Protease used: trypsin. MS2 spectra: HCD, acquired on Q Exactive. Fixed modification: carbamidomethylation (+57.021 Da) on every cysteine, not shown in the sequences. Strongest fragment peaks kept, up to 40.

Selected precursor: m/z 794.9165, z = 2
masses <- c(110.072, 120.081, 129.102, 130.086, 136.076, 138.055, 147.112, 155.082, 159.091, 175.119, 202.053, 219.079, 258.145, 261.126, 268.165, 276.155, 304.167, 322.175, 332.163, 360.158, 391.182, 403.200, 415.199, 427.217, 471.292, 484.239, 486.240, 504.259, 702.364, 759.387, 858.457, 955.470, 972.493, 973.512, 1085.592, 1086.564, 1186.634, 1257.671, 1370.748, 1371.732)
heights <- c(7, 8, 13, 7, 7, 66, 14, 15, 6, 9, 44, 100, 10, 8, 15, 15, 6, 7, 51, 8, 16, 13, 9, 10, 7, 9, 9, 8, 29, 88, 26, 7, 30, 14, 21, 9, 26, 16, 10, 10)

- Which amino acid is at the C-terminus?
  K, lysine.

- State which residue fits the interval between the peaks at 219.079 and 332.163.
  Measured gap 113.084 versus residue mass 113.084: a match to leucine or isoleucine (L/I).

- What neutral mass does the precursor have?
  1587.818 Da, from (m/z − 1.00728) × 2.

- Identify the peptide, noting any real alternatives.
  AM[Oxidation]LATLNVGPTLDEK, 99%

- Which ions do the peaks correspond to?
  129.102 = y1-H2O; 130.086 = y1-NH3; 147.112 = y1; 155.082 = b2-CH4SO; 219.079 = b2; 258.145 = y2-H2O; 261.126 = internal M[Oxidation]L; 268.165 = b3-CH4SO; 276.155 = y2; 304.167 = a3; 332.163 = b3; 391.182 = y3; 403.200 = b4; 427.217 = internal PTLD; 486.240 = b5-H2O; 504.259 = y4; 702.364 = y6; 759.387 = y7; 858.457 = y8; 955.470 = y9-NH3; 972.493 = y9; 1085.592 = y10; 1186.634 = y11; 1257.671 = y12; 1370.748 = y13

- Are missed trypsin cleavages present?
  Zero.

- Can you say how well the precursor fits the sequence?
  With a calculated m/z of 794.9162, the error comes to +0.4 ppm.

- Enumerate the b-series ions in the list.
  b2, b3 and b4.